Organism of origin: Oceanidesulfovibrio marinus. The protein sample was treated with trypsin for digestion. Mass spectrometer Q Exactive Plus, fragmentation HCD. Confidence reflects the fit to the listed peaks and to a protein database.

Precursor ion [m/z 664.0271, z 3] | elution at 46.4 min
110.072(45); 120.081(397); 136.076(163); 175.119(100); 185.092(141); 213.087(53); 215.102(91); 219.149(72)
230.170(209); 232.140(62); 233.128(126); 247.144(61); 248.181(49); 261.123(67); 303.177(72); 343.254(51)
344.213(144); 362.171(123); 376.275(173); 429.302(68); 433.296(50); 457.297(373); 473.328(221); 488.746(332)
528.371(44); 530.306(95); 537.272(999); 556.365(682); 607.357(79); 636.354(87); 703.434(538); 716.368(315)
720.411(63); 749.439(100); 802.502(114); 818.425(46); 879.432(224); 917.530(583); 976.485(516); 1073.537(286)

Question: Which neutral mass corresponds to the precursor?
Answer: 1989.059 Da, found by subtracting 1.00728 from the m/z and multiplying the difference by 3.

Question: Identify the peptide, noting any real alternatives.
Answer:
1) [TMT6plex]-NLVFVDPPYGENLAGR - 99%

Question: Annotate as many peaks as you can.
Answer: {"120.081": "imm. F", "136.076": "imm. Y", "175.119": "y(1)", "185.092": "int(DP-CO)", "213.087": "int(DP)", "215.102": "int(VD)", "219.149": "int(VF-CO)", "230.170": "cleaved tag", "232.140": "y(2)", "233.128": "int(PY-CO)", "247.144": "int(VF)", "261.123": "int(PY)", "303.177": "y(3)", "344.213": "b(1)", "362.171": "int(FVD)", "429.302": "a(2)", "457.297": "b(2)", "488.746": "y(9)++", "528.371": "a(3)", "530.306": "y(5)", "537.272": "y(10)++", "556.365": "b(3)", "703.434": "b(4)", "716.368": "y(7)", "802.502": "b(5)", "879.432": "y(8)", "917.530": "b(6)", "976.485": "y(9)", "1073.537": "y(10)"}

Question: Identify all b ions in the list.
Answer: b1, b2, b3, b4, b5 and b6.